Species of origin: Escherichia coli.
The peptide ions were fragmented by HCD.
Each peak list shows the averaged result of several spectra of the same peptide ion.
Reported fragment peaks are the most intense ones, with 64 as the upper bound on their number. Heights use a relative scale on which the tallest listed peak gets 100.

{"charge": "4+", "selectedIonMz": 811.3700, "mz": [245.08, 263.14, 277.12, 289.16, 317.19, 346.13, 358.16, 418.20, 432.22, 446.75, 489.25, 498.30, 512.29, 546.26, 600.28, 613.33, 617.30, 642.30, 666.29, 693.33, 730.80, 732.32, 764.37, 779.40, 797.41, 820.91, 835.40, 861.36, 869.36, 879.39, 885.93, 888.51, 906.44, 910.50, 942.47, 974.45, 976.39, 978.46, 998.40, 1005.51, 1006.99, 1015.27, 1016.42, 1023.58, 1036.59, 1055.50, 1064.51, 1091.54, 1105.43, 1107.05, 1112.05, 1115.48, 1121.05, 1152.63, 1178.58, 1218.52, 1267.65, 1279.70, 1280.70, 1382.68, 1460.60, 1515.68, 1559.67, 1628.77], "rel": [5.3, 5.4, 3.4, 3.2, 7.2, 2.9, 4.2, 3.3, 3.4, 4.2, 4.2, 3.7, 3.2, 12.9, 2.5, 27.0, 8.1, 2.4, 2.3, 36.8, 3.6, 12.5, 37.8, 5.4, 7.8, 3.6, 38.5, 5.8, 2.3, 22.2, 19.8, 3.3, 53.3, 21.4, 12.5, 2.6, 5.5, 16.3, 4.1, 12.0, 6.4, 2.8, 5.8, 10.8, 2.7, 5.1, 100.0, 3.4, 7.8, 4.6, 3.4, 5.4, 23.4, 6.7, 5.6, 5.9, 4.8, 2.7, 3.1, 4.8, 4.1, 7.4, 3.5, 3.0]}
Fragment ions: 289.16 = y2 +NR, 418.20 = y3 +E, 489.25 = y4 +A, 617.30 = y5 +Q, 732.32 = y6 +D, 879.39 = y7 +F, 978.46 = y8 +V, 1091.54 = y9 +I, 1178.58 = y10 +S, 1064.51 = y19^2, 277.12 = b2 +EF, 642.30 = b5 +DLH, 1016.42 = b9, 1115.48 = b10 +V, 666.29 = b12^2 +TD, 1460.60 = b13 +E, 730.80 = b13^2, 1559.67 = b14 +V, 600.28 = y5-NH3, 358.16 = y6-NH3^2, 1055.50 = y19-H2O^2, 869.36 = b8-H2O, 998.40 = b9-H2O, 346.13 = int. TDE
Likeliest peptide: EFDLHGGMEVTDEVFESAASIVFDQAENR (0.99)
PTMs: none | Formula: C140H208N36O51S | Share of listed intensity explained: 34% | Species: Escherichia coli